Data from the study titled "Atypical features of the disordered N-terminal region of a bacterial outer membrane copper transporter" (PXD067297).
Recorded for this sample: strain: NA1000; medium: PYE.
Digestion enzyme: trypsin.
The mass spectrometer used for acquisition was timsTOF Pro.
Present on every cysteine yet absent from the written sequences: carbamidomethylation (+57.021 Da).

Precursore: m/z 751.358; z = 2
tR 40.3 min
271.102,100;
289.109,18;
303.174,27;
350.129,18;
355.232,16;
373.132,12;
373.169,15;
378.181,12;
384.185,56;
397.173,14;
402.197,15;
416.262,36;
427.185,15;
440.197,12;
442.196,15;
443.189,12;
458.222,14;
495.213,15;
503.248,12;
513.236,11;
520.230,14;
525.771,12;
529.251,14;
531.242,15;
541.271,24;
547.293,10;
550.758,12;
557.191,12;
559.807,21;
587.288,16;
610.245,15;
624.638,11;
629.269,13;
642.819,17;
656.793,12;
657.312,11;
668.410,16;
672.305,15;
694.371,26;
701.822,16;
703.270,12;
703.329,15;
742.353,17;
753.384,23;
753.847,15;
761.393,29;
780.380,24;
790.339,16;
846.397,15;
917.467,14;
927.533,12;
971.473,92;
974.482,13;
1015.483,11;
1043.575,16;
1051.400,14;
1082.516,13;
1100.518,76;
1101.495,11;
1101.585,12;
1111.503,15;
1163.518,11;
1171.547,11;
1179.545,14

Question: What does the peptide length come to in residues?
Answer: Length: 14 residues.

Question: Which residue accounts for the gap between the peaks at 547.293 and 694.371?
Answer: The difference is 147.078, which corresponds to phenylalanine (F), residue mass 147.068.

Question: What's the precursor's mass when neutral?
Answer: It comes to 1500.701 Da, via (m/z − 1.00728) × 2.

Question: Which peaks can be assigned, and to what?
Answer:
ion	m/z
b3-18	271.102
b3	289.109
y3	303.174
b4-18	384.185
b4	402.197
y4	416.262
a5	503.248
b5-18	513.236
b5	531.242
y5	547.293
y10^2	550.758
y6	694.371
prec-18^2	742.353
b8-18	790.339
y9	971.473
y10	1100.518

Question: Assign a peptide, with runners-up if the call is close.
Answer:
- NSSLQ[Deamidated]GGYFMIGAR: 99%

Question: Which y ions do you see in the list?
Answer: y3, y4, y5, y6, y9 and y10.

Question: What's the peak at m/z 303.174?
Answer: Assignment for m/z 303.174: y3, i.e. the last 3 residues (GAR), charge 1+.